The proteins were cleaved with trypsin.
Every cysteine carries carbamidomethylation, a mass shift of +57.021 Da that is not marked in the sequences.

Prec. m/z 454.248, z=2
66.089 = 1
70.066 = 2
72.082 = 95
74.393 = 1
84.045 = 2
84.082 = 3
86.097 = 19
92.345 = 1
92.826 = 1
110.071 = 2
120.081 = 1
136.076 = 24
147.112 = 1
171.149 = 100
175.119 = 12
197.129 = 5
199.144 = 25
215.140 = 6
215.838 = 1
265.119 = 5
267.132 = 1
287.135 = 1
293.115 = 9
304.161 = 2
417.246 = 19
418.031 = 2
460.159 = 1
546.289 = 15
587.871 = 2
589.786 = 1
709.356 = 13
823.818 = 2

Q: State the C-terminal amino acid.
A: R = arginine.

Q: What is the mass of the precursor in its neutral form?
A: It comes to 906.481 Da, via (m/z − 1.00728) × 2.

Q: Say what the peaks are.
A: y1 = 175.119, y2 = 304.161, y3 = 417.246, y4 = 546.289, y5 = 709.356, b2 = 199.144, y2-NH3 = 287.135, a2 = 171.149, internal YE-CO = 265.119, internal YE = 293.115, imm(V) = 72.082, imm(E-H2O) = 84.045, imm(L/I) = 86.097, imm(Y) = 136.076

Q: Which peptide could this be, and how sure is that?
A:
- VVYELER (prob. 99%)

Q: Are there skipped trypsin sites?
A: None.

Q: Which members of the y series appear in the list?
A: y1, y2, y3, y4 and y5.